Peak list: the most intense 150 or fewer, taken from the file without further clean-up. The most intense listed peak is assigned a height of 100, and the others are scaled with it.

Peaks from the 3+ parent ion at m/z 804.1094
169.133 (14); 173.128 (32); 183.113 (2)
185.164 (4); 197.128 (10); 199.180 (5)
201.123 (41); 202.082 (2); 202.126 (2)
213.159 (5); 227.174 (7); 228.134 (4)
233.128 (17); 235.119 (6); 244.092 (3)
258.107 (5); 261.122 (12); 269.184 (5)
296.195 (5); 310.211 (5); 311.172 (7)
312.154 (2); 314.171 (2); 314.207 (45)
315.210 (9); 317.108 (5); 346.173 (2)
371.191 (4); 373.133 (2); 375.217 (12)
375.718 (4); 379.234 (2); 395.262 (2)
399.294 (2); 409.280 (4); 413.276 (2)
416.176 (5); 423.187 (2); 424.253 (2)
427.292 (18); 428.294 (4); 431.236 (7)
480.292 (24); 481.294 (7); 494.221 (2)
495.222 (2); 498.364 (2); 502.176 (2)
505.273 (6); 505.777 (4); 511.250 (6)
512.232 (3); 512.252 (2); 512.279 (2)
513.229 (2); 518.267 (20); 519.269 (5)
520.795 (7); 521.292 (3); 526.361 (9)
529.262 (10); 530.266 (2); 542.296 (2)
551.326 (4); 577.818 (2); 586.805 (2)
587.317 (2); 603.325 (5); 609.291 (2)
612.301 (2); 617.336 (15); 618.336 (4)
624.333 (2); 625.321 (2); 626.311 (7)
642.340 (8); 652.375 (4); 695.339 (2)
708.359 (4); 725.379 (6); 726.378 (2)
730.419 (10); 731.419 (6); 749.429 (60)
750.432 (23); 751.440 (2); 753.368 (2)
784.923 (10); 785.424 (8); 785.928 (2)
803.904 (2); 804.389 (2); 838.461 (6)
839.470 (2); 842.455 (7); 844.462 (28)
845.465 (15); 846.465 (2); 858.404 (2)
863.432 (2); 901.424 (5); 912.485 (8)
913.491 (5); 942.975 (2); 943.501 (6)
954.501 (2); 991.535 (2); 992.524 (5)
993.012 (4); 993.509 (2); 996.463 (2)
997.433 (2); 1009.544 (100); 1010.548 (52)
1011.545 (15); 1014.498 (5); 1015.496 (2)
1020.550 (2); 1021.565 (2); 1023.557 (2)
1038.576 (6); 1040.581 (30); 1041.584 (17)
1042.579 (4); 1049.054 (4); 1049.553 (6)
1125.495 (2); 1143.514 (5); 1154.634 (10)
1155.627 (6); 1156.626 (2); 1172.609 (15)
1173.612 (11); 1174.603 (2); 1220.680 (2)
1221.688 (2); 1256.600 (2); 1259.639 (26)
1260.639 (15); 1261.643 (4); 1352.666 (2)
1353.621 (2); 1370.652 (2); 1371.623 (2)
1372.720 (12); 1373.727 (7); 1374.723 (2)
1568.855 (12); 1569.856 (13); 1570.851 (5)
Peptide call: SLILVNSDPVLSYPYPTAPHVK
Match probability: 99%
Calculated mass: 2409.2944 Da
Precursor mass error: +5.0 ppm
Share of listed intensity explained: 67%
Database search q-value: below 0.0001
Measured neutral mass: 2409.306 Da
Order taken from the database: S1-L2, N6-D8, P9-V10, P19-K22
Annotation: [(480.292, "y4"), (551.326, "y5"), (652.375, "y6"), (749.429, "y7"), (375.217, "y7++"), (912.485, "y8"), (1009.544, "y9"), (505.273, "y9++"), (1172.609, "y10"), (586.805, "y10++"), (1259.639, "y11"), (1372.720, "y12"), (1568.855, "y14"), (784.923, "y14++"), (942.975, "y17++"), (1049.054, "y19++"), (201.123, "b2"), (314.207, "b3"), (427.292, "b4"), (526.361, "b5"), (842.455, "b8"), (1038.576, "b10"), (991.535, "y9-H2O"), (183.113, "b2-H2O"), (296.195, "b3-H2O"), (409.280, "b4-H2O"), (1220.680, "b12-H2O"), (173.128, "a2"), (399.294, "a4"), (498.364, "a5"), (169.133, "internal-PV-CO"), (185.164, "internal-LV-CO"), (197.128, "internal-PV"), (199.180, "internal-LI-CO"), (202.082, "internal-NS"), (213.159, "internal-LV"), (227.174, "internal-LI"), (233.128, "internal-YP-CO"), (235.119, "internal-PH"), (261.122, "internal-YP"), (310.211, "internal-PVL"), (312.154, "internal-DPV"), (317.108, "internal-NSD"), (416.176, "internal-VNSD"), (603.325, "internal-PTAPHV"), (202.126, "b2 isotope"), (315.210, "b3 isotope"), (375.718, "y7++ isotope"), (428.294, "b4 isotope"), (481.294, "y4 isotope"), (505.777, "y9++ isotope"), (750.432, "y7 isotope"), (751.440, "y7 2nd isotope"), (785.424, "y14++ isotope"), (785.928, "y14++ 2nd isotope"), (913.491, "y8 isotope"), (1010.548, "y9 isotope"), (1011.545, "y9 2nd isotope"), (1049.553, "y19++ isotope"), (1173.612, "y10 isotope"), (1221.688, "b12-H2O isotope"), (1260.639, "y11 isotope"), (1261.643, "y11 2nd isotope"), (1373.727, "y12 isotope"), (1374.723, "y12 2nd isotope"), (1569.856, "y14 isotope"), (1570.851, "y14 2nd isotope")]

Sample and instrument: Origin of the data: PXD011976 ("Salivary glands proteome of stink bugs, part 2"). The sample under study is from Nezara viridula. The sample: material: salivary glands; sex and stage: mature female; extract: soluble protein extract, trypsin digest. Proteins were cut into peptides with trypsin. The experiment used Q Exactive Plus as its mass spectrometer.